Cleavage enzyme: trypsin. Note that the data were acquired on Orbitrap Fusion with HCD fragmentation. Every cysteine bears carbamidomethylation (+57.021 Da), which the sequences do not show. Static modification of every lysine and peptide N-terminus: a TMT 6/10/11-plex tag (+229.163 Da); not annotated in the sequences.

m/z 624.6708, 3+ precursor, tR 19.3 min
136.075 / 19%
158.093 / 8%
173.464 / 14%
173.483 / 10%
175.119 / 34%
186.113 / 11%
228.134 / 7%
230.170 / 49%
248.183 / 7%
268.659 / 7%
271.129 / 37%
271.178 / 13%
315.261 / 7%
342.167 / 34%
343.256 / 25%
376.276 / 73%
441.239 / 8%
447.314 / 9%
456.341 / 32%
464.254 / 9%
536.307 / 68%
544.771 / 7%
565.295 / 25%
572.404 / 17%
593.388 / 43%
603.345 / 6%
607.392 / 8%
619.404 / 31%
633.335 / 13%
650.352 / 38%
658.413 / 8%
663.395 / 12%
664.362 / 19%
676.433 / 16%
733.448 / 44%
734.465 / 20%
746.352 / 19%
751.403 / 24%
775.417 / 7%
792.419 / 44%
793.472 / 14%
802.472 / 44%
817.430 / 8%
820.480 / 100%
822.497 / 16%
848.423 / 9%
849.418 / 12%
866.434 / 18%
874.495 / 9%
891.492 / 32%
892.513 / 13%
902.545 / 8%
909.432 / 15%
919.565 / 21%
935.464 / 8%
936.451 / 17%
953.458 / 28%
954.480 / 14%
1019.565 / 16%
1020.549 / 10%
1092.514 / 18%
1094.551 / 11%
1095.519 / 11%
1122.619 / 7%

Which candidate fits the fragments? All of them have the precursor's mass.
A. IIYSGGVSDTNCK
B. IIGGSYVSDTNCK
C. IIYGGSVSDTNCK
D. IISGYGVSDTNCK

Answer: C
A count of matched b and y ions gives 11 for A, 10 for B, 13 for C and 10 for D.

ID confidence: confident, 99%
Fragment matches:
y1: 376.28
y2: 536.31
y2^2: 268.66
y3: 650.35
y4: 751.40
y5: 866.43
y6: 953.46
b1: 343.26
b2: 456.34
b3: 619.40
b4: 676.43
b5: 733.45
b6: 820.48
y3-17: 633.34
y5-18: 848.42
y6-18: 935.46
b4-18: 658.41
b6-18: 802.47
a1: 315.26
immonium Y: 136.08
intact tag: 230.17